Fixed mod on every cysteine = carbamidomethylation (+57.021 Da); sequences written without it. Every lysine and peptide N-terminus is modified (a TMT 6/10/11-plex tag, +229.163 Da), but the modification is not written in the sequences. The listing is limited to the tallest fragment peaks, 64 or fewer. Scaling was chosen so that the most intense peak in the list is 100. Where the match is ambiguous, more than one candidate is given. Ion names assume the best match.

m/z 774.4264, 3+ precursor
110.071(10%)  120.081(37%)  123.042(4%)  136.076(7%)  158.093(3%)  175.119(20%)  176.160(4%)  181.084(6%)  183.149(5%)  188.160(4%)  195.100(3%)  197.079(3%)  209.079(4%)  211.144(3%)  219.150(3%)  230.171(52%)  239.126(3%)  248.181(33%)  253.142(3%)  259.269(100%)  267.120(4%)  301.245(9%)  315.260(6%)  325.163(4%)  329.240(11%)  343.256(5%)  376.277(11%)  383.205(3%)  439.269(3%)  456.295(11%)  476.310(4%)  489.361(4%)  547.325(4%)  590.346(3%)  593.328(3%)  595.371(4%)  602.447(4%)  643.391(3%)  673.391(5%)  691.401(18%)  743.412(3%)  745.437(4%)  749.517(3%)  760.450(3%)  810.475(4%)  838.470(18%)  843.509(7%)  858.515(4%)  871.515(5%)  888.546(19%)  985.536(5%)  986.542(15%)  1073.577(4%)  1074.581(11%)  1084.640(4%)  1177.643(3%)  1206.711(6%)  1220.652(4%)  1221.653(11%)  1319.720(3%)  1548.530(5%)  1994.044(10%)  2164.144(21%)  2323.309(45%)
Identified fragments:
230.171,cleaved tag
120.081,imm. F
175.119,y1
888.546,y7
838.470,b6
691.401,b5
986.542,y8-NH3
456.295,y4
329.240,b1
301.245,a1
136.076,imm. Y
985.536,b7
673.391,b5-H2O
871.515,y7-NH3
476.310,b2
810.475,a6
1220.652,y10-NH3
595.371,y5-NH3
1073.577,y9-NH3
158.093,y1-NH3
590.346,b4
439.269,y4-NH3
1319.720,y11-NH3
Assignment: VFGGTFFVFSDYLRPAIR
Assignment confidence: 99%
Formula: C110[13C]4H166N25[15N]O26 | Error: +0.1 ppm | Cleavages seen: 9 of 17 | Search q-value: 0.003 | Source protein: Transketolase (tkt, P45694) | Residues: 429-446 | Species: Bacillus subtilis | Measured neutral mass: 2320.257 Da | Order taken from the database: V8-D11, Y12-R14, P15-I17

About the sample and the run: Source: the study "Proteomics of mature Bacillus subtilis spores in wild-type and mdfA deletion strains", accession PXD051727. The sample material stems from Bacillus subtilis PY79. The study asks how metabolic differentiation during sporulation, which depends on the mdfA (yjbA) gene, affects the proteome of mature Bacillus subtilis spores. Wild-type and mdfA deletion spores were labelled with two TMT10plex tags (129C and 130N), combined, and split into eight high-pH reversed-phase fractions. The peptides come from proteins digested with trypsin. Measurements were performed with Orbitrap Fusion as the instrument.